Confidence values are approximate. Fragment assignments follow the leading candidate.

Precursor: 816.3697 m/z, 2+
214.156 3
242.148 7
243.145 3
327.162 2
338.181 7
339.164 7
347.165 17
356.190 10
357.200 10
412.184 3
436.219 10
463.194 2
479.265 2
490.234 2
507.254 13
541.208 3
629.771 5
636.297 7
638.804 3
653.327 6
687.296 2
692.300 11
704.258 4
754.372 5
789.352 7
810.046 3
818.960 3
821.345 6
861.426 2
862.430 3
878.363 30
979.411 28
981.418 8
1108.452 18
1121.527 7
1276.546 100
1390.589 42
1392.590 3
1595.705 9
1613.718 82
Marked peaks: y3 at 347.165; y6 at 692.300; y7 at 821.345; y8 at 878.363; y9 at 979.411; y10 at 1108.452; y12 at 1276.546; y13 at 1390.589; b2 at 242.148; b3 at 356.190; b6 at 653.327; b7 at 754.372; y12-18^2 at 629.771; y13-17^2 at 687.296; b3-18 at 338.181; b3-17 at 339.164; b4-17 at 436.219; b5-17 at 507.254; b6-17 at 636.297; a2 at 214.156; NPAE internal at 412.184
ID: QLNPAETGEMVDGDR
Chance of being right: 99%
Elemental formula: C65H106N20O27S
Calculated monoisotopic mass: 1630.7257 Da
Bonds covered: 8 of 14
Measured neutral mass: 1630.725 Da

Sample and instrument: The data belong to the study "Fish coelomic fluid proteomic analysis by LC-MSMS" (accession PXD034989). Peptides were generated by digestion with trypsin. Mass spectrometer used: timsTOF Pro.